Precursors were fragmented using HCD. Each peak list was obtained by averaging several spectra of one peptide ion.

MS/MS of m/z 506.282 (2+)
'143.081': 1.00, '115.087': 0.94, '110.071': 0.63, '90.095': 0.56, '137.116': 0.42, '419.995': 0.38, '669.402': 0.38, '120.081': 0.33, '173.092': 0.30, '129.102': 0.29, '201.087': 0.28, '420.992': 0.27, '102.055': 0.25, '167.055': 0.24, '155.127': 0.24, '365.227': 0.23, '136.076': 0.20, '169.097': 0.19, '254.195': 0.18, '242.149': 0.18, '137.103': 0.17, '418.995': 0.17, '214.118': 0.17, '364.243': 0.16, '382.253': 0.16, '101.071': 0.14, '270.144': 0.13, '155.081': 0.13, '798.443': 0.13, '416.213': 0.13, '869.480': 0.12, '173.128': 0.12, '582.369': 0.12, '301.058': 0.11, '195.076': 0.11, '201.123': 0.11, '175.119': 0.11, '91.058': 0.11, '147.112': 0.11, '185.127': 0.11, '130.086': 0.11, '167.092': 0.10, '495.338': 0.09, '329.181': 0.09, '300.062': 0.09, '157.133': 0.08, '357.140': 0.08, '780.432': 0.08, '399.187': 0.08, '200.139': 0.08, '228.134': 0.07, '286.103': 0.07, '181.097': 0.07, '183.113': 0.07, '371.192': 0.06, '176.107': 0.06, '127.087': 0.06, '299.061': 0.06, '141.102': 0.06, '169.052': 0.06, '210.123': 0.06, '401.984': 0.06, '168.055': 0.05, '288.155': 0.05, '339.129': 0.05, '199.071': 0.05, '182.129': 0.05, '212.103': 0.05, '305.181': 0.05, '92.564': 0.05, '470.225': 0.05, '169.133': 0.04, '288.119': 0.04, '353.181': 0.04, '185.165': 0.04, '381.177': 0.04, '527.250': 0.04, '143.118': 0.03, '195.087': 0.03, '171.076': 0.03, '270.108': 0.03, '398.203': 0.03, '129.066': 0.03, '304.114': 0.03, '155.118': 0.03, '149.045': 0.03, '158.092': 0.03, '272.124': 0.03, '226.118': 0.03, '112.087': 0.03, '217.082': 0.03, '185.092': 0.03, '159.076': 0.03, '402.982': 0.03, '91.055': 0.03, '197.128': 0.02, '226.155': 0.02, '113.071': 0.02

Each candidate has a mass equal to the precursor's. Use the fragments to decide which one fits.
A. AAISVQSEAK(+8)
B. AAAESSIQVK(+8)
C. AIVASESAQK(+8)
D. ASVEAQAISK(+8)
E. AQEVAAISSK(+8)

B, i.e. AAAESSIQVK(+8).

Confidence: 99%
What each peak is:
155.127	y1 +K(+8)
254.195	y2 +V
382.253	y3 +Q
495.338	y4 +I
582.369	y5 +S
669.402	y6 +S
798.443	y7 +E
869.480	y8 +A
143.081	b2 +AA
214.118	b3 +A
137.116	y1-H2O
364.243	y3-H2O
365.227	y3-NH3
780.432	y7-H2O
115.087	a2
270.108	int. AES-H2O
270.144	int. SSI-H2O
272.124	int. AAE
286.103	int. ESS-H2O
288.119	int. AES
288.155	int. SSI
304.114	int. ESS
329.181	int. SIQ
416.213	int. SSIQ
101.071	imm(Q)
102.055	imm(E)